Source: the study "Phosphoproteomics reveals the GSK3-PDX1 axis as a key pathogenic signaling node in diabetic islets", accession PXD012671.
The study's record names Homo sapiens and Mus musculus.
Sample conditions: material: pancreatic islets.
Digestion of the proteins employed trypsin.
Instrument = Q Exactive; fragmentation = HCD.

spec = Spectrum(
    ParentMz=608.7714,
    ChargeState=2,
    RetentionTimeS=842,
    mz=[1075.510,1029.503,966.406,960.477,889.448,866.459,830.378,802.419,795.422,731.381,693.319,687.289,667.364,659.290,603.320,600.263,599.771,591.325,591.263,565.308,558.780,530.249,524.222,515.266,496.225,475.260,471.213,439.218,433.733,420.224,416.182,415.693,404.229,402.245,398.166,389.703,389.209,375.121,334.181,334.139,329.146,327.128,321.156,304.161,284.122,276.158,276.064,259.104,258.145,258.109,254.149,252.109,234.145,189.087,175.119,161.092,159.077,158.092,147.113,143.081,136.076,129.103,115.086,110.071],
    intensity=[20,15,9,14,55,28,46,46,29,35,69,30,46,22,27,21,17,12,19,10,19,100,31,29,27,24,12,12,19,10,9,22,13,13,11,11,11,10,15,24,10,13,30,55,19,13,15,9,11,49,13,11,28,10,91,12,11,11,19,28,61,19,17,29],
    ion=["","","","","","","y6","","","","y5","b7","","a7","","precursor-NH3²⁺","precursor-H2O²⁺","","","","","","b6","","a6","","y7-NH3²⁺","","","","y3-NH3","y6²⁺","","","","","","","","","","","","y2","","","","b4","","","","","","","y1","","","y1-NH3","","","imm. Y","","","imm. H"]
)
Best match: GGGSQHYPEER
ID confidence: very high, 99%
Mods: none; Chemical formula: C50H73N17O19; Calculated monoisotopic mass: 1215.5269 Da; Error: +1.1 ppm; Bond coverage: 6 of 10; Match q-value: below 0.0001; Protein's organism: Homo sapiens; Measured neutral mass: 1215.528 Da; Residues the ladder does not order: G1-S4, P8-E9
Probably co-isolated: TSYAQHQQVR, 2+, precursor 609.30. Ions: 189.087 b2; 402.245 y3; 667.364 y5; 795.422 y6; 866.459 y7